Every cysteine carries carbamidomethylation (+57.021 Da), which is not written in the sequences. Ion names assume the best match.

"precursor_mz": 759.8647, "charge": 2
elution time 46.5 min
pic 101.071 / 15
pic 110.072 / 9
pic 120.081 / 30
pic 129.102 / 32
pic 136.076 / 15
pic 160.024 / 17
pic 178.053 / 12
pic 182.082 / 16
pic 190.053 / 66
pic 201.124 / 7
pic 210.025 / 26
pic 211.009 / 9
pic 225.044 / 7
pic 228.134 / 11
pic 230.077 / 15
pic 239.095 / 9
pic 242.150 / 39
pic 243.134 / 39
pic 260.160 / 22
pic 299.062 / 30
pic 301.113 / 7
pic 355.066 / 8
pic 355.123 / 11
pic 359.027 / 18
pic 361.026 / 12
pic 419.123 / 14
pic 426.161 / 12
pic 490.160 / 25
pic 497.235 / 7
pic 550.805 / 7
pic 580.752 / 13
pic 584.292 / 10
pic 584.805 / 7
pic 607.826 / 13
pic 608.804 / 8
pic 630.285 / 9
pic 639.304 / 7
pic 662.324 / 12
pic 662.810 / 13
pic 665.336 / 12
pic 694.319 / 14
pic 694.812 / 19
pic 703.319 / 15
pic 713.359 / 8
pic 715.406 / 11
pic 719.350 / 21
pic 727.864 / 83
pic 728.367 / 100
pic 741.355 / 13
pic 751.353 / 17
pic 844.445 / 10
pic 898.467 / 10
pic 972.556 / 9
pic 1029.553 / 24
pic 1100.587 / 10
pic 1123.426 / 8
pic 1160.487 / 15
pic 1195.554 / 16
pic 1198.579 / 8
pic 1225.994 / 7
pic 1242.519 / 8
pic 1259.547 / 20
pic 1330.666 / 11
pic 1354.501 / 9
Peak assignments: 260.16 y2 | 715.41 y6 | 844.45 y7 | 972.56 y8 | 1029.55 y9 | 1100.59 y10 | 550.81 y10²⁺ | 607.83 y11²⁺ | 665.34 y12²⁺ | 190.05 b1 | 419.12 b3 | 490.16 b4 | 1160.49 b10 | 580.75 b10²⁺ | 1259.55 b11 | 630.29 b11²⁺ | 694.32 b12²⁺ | 242.15 y2-H2O | 243.13 y2-NH3 | 355.12 b3-CH4SO | 426.16 b4-CH4SO | 1242.52 b11-NH3 | 727.86 precursor-CH4SO²⁺ | 751.35 precursor-NH3²⁺ | 301.11 int DNA | 101.07 imm Q | 728.37 precursor-CH4SO²⁺ M+1
Best hit: [+42.0106]-M[+15.9949]DNAGKEREAVQL
Est. probability: 99%
Monoisotopic mass: 1517.7144 Da; Error: +0.3 ppm; Matched intensity: 56%; Bonds covered: 10 of 12; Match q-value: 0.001; Source protein: Beta-soluble NSF attachment protein (NAPB, Q9H115); Taxon: Homo sapiens; Precursor neutral mass: 1517.715 Da

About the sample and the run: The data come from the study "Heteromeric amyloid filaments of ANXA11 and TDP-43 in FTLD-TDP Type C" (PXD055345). organism=Homo sapiens. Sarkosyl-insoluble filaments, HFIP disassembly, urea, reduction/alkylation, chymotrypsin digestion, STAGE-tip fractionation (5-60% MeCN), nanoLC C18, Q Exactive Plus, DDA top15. Conditions of this sample: material: prefrontal cortex, sarkosyl-insoluble filament extract; clinical group: FTLD-TDP type C; extract: sarkosyl-insoluble, chymotrypsin digest; fraction: 1. For digestion, chymotrypsin was used. Instrument = Q Exactive Plus; fragmentation = HCD.